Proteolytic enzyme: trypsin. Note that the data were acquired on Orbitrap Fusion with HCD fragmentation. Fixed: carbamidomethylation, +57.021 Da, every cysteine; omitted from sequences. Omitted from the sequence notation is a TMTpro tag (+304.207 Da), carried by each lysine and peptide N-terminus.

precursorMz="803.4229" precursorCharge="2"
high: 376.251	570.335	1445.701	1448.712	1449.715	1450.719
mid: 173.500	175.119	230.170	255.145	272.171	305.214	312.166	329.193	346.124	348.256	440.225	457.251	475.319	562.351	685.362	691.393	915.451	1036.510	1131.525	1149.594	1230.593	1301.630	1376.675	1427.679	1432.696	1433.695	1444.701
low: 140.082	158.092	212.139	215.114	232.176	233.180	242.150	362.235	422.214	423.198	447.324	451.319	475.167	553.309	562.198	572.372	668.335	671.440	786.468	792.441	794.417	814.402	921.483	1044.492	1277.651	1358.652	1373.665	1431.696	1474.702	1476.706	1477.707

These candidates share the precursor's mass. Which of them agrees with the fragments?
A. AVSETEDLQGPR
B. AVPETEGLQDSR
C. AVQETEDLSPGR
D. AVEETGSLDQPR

A: AVSETEDLQGPR.

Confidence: 99%
Peak assignments: 570.34: y5 | 376.25: b1 | 1036.51: b7 | 312.17: y3-NH3 | 475.32: b2 | 348.26: a1 | 915.45: y8 | 255.15: y2-NH3 | 1131.53: y10 | 685.36: y6 | 1230.59: y11 | 329.19: y3 | 305.21: tag ion | 272.17: y2 | 175.12: y1 | 691.39: b4 | 457.25: y4 | 562.35: b3 | 1149.59: b8 | 440.23: y4-NH3 | 346.12: TED internal | 792.44: b5 | 794.42: parent-H2O^2 | 1044.49: y9 | 921.48: b6 | 553.31: y5-NH3 | 668.34: y6-NH3 | 447.32: a2 | 814.40: y7 | 158.09: y1-NH3 | 1277.65: b9 | 475.17: ETED internal | 242.15: LQ internal